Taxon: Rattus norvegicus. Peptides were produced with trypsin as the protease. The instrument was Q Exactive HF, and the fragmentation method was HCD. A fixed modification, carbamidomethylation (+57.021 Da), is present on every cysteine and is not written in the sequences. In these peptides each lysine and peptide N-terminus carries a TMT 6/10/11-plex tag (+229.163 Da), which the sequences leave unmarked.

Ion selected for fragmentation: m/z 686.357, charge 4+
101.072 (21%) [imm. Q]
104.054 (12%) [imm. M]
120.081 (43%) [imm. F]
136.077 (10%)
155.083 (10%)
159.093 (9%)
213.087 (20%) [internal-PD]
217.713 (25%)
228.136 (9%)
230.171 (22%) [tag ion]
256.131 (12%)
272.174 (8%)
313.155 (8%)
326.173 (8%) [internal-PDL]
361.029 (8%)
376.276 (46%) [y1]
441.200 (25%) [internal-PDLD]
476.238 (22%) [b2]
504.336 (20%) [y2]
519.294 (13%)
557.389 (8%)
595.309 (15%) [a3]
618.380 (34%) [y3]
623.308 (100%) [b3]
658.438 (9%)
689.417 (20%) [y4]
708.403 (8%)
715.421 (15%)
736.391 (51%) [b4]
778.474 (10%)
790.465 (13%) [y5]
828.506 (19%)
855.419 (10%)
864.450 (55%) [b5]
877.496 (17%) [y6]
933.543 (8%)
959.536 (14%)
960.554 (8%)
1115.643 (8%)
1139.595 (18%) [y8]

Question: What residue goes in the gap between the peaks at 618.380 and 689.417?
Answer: The two peaks differ by 71.037; this matches alanine (A), residue mass 71.037.

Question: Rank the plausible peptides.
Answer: DMFLQPDLDSLVDFSTANQK
Probability: 99%
Next best: none

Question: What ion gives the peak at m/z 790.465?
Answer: m/z 790.465 is due to y5, that is, the last 5 residues (TANQK), charge 1+.

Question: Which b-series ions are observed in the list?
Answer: b2, b3, b4 and b5.

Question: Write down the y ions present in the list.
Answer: y1, y2, y3, y4, y5, y6 and y8.